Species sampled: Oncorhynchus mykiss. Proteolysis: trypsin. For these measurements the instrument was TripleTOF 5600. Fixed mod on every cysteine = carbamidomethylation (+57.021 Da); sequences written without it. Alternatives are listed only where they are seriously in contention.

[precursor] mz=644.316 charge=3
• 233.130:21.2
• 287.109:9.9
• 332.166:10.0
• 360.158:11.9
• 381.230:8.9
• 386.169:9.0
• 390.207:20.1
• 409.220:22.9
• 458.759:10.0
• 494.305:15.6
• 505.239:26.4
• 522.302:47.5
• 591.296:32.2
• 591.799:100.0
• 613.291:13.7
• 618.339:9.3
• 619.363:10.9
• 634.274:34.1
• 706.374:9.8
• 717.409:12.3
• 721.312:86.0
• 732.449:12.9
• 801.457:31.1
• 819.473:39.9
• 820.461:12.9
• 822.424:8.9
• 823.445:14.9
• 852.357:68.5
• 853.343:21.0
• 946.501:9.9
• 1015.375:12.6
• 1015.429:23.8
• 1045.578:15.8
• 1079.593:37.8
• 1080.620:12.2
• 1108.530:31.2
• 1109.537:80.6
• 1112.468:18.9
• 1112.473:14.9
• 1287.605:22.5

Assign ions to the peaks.
390.207 (y3 +SQR), 505.239 (y4 +D), 634.274 (y5 +E), 721.312 (y6 +S), 852.357 (y7 +M), 1015.429 (y8 +Y), 1112.468 (y9 +P), 409.220 (b4), 522.302 (b5 +I), 619.363 (b6 +P), 732.449 (b7 +I), 819.473 (b8 +S), 458.759 (b9^2 +P), 1079.593 (b10 +Y), 801.457 (b8-H2O)

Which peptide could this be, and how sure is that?
#1 LGTHIPISPYMSEDSQR (99%)

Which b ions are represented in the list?
b4, b5, b6, b7, b8, b9 and b10.

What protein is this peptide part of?
carnitine O-palmitoyltransferase (cpt1ab, A0A8C7VIN7), residues 88 to 104 (shared; other genes: 2).

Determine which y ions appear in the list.
y3, y4, y5, y6, y7, y8 and y9.